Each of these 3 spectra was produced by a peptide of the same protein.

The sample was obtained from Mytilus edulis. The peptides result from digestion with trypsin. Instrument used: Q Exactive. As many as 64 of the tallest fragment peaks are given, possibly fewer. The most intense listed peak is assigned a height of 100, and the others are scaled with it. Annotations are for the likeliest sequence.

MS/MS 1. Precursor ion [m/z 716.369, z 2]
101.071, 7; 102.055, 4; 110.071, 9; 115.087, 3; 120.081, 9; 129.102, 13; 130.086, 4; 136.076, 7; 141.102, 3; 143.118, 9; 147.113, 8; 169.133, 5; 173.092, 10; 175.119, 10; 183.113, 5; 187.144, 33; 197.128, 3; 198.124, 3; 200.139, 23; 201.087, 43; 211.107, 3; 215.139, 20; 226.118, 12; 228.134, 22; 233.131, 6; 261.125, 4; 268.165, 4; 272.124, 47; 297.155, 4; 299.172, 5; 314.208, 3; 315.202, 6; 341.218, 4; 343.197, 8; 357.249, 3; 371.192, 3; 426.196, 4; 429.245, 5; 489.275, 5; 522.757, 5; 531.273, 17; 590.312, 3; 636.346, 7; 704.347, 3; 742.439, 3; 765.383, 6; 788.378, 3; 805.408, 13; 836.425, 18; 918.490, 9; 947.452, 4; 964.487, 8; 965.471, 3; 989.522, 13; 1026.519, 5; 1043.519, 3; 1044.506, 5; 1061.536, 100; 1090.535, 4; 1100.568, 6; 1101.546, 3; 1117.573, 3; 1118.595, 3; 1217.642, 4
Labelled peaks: 175.119: y1 +R | 489.275: y4 +NSL | 636.346: y5 +F | 765.383: y6 +E | 836.425: y7 +A | 964.487: y8 +Q | 1061.536: y9 +P | 531.273: y9++ | 201.087: b2 +AE | 272.124: b3 +A | 371.192: b4 +V | 947.452: y8-NH3 | 1043.519: y9-H2O | 1044.506: y9-NH3 | 522.757: y9-NH3++ | 173.092: a2 | 343.197: a4 | 169.133: internal VP-CO | 197.128: internal VP | 198.124: internal PQ-CO | 226.118: internal PQ | 268.165: internal AVP | 297.155: internal PQA | 426.196: internal PQAE | 101.071: Q immonium | 102.055: E immonium | 120.081: F immonium
Interpretation: AEAVPQAEFNSLR (0.99)

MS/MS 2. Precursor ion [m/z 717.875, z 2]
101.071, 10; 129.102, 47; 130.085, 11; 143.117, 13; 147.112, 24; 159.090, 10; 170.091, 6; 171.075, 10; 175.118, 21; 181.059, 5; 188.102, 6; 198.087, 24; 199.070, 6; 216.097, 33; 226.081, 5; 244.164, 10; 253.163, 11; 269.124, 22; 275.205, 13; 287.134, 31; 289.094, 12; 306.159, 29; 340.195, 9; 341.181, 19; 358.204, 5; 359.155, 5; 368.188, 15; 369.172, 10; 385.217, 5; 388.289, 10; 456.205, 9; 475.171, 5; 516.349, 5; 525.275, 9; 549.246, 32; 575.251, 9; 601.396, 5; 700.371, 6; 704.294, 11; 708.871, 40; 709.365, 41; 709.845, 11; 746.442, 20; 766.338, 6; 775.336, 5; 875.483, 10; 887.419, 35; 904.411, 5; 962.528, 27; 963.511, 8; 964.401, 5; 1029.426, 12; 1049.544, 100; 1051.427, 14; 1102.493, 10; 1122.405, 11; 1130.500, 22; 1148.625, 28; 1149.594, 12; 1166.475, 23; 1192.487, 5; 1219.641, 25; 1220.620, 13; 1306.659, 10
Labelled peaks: 147.112: y1 +K | 275.205: y2 +K | 388.289: y3 +L | 516.349: y4 +Q | 746.442: y6 +TE | 875.483: y7 +E | 962.528: y8 +S | 1049.544: y9 +S | 525.275: y9++ | 1148.625: y10 +V | 1219.641: y11 +A | 1306.659: y12 +S | 216.097: b2 +QS | 287.134: b3 +A | 129.102: y1-H2O | 130.085: y1-NH3 | 198.087: b2-H2O | 199.070: b2-NH3 | 269.124: b3-H2O | 368.188: b4-H2O | 369.172: b4-NH3 | 456.205: b5-NH3 | 101.071: a1 | 188.102: a2 | 708.871: prec-H2O++ | 709.365: prec-NH3++ | 359.155: internal TEQ
Interpretation: QSAVSSETEQLKK (0.99)

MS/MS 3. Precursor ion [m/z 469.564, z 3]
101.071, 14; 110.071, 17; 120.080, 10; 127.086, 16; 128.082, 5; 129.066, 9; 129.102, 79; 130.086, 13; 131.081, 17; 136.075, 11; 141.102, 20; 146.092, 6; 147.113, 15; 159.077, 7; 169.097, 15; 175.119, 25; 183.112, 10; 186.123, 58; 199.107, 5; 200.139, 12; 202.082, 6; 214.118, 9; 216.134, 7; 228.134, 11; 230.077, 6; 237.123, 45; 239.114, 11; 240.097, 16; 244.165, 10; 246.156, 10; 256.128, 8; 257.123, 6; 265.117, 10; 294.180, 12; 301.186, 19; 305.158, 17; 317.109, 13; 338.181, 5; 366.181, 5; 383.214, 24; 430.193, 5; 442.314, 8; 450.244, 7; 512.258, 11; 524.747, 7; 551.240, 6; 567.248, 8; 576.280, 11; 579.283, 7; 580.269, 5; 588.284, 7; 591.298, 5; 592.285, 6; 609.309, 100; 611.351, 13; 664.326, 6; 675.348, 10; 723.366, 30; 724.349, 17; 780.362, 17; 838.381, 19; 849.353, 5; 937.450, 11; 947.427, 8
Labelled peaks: 175.119: y1 +R | 246.156: y2 +A | 383.214: y3 +H | 512.258: y4 +E | 609.309: y5 +P | 305.158: y5++ | 838.381: y7 +ND | 937.450: y8 +V | 214.118: b2 +NV | 591.298: y5-H2O | 592.285: y5-NH3 | 524.747: y9-NH3++ | 588.284: y10-H2O++ | 780.362: b7-H2O | 186.123: a2 | 101.071: Q immonium | 110.071: H immonium
Interpretation: NVQQVNDPEHAR (0.99)

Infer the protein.
RRBP1 (MEDL_53555, A0A8S3U668).

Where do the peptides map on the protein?
NVQQVNDPEHAR (101-112), AEAVPQAEFNSLR (409-421), QSAVSSETEQLKK (705-717).

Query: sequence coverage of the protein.
They cover 4% of the protein, 38 of its 1074 residues.